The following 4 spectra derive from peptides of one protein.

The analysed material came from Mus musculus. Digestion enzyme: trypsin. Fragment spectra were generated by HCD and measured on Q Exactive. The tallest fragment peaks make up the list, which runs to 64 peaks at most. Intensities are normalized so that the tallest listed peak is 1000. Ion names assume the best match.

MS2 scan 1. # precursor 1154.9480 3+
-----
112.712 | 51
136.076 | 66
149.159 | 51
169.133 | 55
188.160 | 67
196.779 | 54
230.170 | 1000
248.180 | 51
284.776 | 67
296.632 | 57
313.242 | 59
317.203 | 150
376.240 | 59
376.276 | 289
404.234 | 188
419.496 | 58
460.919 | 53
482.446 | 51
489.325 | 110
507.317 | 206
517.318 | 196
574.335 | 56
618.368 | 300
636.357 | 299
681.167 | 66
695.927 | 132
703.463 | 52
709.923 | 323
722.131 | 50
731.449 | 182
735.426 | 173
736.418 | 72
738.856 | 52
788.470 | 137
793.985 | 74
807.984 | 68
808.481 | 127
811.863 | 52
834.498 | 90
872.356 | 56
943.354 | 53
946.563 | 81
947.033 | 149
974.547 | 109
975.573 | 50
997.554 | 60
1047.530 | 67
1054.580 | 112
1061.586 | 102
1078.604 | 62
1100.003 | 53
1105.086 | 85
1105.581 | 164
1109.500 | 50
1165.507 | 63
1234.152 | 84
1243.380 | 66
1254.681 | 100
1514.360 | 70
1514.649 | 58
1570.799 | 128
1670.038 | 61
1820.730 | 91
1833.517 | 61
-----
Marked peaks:
376.276	y1 +K(tmt)
507.317	y2 +M
636.357	y3 +E
735.426	y4 +V
834.498	y5 +V
997.554	y6 +Y
1054.580	y7 +G
1254.681	y9 +VT
1570.799	y13
317.203	b1 +(tmt)-S
404.234	b2 +S
517.318	b3 +I
618.368	b4 +T
731.449	b5 +L
788.470	b6 +G
974.547	b7 +W
1061.586	b8 +S
709.923	b9^2 +K(tmt)
807.984	b11^2 +PV
947.033	b13^2 +YD
1105.086	b17^2
376.240	a2
489.325	a3
703.463	a5
946.563	a7
136.076	immonium Y
230.170	cleaved tag
736.418	y4 isotope
808.481	b11^2 isotope
1105.581	b17^2 isotope
Proposed sequence: (tmt)-SSITLGWSK(tmt)PVYDGGSDVTGYVVEMK(tmt)
Confidence in the match: 0.99

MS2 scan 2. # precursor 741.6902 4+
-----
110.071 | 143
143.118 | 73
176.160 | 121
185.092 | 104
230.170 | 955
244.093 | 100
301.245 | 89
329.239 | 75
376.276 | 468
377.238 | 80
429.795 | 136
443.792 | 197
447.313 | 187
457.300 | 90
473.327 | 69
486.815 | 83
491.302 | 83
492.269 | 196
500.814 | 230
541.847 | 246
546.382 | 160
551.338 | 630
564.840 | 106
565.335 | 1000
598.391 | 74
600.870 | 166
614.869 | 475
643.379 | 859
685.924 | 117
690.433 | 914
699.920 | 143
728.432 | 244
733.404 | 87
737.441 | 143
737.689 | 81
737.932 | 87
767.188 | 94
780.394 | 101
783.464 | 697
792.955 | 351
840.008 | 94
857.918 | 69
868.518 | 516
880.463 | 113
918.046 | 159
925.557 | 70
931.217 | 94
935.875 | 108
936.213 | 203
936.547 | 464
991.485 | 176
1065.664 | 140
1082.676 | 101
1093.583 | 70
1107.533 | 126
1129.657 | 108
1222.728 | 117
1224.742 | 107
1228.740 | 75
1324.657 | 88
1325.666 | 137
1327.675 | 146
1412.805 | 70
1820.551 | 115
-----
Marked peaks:
376.276	y1 +K(tmt)
447.313	y2 +A
546.382	y3 +V
541.847	y8^2
598.391	y9^2 +L
690.433	y11^2 +PS
783.464	y13^2 +GE
840.008	y14^2 +I
868.518	y15^2 +G
918.046	y16^2 +V
329.239	b1 +(tmt)-V
443.792	b4^2 +K(tmt)AE
500.814	b5^2 +N
1129.657	b6 +E
565.335	b6^2
1228.740	b7 +V
614.869	b7^2
643.379	b8^2 +G
699.920	b9^2 +I
728.432	b10^2 +G
792.955	b11^2 +E
1065.664	y8-NH3
301.245	a1
737.441	precursor-NH3^4
185.092	PS internal
244.093	EN internal
230.170	cleaved tag
737.689	precursor-NH3^4 isotope
737.932	precursor-NH3^4 2nd isotope
Proposed sequence: (tmt)-VK(tmt)AENEVGIGEPSLPSRPVVAK(tmt)
Confidence in the match: 0.99

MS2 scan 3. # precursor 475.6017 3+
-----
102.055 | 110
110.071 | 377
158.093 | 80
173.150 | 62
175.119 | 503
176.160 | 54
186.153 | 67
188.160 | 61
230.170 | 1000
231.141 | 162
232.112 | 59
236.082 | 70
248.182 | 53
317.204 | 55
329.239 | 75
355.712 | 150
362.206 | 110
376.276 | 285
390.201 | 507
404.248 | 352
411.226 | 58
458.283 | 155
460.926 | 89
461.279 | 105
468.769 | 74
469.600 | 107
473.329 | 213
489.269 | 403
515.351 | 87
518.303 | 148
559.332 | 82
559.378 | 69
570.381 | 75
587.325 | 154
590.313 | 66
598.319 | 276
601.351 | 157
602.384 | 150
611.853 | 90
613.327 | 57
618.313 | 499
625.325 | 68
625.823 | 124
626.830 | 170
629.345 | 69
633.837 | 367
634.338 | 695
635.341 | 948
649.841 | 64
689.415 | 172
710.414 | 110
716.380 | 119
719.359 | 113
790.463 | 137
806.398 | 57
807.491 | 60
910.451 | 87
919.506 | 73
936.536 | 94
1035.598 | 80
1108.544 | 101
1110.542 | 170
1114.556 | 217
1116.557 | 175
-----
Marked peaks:
175.119	y1 +R
807.491	y5
404.248	y5^2
936.536	y6 +E
468.769	y6^2
1035.598	y7 +V
518.303	y7^2
390.201	b1 +(tmt)-C(cam)
489.269	b2 +V
618.313	b3 +E
719.359	b4 +T
806.398	b5 +S
158.093	y1-NH3
515.351	y2-NH3
602.384	y3-NH3
689.415	y4-NH3
790.463	y5-NH3
919.506	y6-NH3
362.206	a1
461.279	a2
590.313	a3
469.600	precursor-H2O^3
102.055	immonium E
230.170	cleaved tag
Proposed sequence: (tmt)-C(cam)VETSSK(tmt)R
Confidence in the match: 0.99

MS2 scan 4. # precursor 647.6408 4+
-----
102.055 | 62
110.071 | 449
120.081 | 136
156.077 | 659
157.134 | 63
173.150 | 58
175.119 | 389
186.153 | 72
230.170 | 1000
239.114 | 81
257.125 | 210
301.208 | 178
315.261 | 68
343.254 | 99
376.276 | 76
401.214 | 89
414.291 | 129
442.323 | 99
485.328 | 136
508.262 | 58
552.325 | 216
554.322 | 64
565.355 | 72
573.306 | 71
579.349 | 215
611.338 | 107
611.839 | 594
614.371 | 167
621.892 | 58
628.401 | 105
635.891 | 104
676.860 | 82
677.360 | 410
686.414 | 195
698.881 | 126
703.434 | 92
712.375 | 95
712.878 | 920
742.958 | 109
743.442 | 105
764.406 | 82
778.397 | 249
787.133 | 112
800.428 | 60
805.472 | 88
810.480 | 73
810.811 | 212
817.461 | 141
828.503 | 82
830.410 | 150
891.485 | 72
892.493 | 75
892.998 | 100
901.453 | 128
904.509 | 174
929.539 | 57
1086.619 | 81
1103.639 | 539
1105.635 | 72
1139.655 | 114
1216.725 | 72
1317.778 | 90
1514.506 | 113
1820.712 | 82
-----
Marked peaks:
175.119	y1 +R
401.214	y3 +PE
1103.639	y7
552.325	y7^2
1216.725	y8 +I
1317.778	y9 +T
301.208	b1 +(tmt)-A
414.291	b2 +L
485.328	b3 +A
614.371	b4 +E
800.428	b6 +EG
579.349	b7^2 +K(tmt)
635.891	b8^2 +I
686.414	b9^2 +T
742.958	b10^2 +I
1086.619	y7-NH3
703.434	PTFK(tmt) internal
929.539	PTFK(tmt)PE internal
102.055	immonium E
120.081	immonium F
230.170	cleaved tag
Proposed sequence: (tmt)-ALAEEGK(tmt)ITIPTFK(tmt)PER
Confidence in the match: 0.99
Probably co-isolated: (tmt)-LVWFEHAGQIQNDR (3+, m/z 648.01): b2 442.323, b3 628.401, y7 830.410, y8 901.453, b5 904.509

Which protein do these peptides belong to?
Titin (Ttn, A2ASS6).